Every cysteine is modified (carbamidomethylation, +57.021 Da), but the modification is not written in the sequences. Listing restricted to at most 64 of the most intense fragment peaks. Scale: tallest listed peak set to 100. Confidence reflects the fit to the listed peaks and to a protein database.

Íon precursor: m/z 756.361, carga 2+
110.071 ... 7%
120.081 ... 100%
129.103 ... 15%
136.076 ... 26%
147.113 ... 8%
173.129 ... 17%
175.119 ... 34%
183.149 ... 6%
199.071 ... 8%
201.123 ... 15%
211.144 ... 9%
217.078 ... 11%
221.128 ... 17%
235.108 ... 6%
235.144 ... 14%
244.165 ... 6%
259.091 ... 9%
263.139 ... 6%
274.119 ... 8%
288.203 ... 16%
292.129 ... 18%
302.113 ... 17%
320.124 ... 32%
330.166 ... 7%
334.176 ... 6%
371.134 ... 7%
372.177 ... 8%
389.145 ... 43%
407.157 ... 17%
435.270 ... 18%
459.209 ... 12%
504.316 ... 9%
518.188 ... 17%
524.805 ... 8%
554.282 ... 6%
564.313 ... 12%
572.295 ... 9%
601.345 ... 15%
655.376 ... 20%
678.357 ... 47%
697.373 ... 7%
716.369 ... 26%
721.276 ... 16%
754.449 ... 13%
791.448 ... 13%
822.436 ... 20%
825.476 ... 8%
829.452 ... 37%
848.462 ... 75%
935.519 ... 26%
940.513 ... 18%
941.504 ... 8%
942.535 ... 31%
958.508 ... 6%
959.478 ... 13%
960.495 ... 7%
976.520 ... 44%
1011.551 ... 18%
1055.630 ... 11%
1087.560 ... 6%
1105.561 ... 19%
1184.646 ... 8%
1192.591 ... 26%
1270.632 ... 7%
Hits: {"[Formyl]-GSFSEQGINEFLR": "80%", "GS[Formyl]FSEQGINEFLR": "5%"}
Source protein: Protein disulfide-isomerase A6 (Pdia6, Q922R8)
Peak labels for the first candidate: {"120.081": "immonium F", "175.119": "y1", "235.108": "internal-SF", "288.203": "y2", "292.129": "a3", "302.113": "b3-H2O", "320.124": "b3", "389.145": "b4-H2O", "407.157": "b4", "435.270": "y3", "518.188": "b5-H2O", "564.313": "y4", "678.357": "y5", "721.276": "b7", "791.448": "y6", "848.462": "y7", "958.508": "y8-H2O", "976.520": "y8", "1087.560": "y9-H2O", "1105.561": "y9", "1192.591": "y10"}

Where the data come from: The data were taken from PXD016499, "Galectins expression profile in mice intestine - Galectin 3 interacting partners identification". This sample is of Mus musculus origin. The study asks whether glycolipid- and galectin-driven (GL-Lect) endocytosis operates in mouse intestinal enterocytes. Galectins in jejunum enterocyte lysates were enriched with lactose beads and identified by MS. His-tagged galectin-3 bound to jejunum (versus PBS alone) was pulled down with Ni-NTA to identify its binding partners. The protein sample was treated with trypsin for digestion. These are HCD spectra.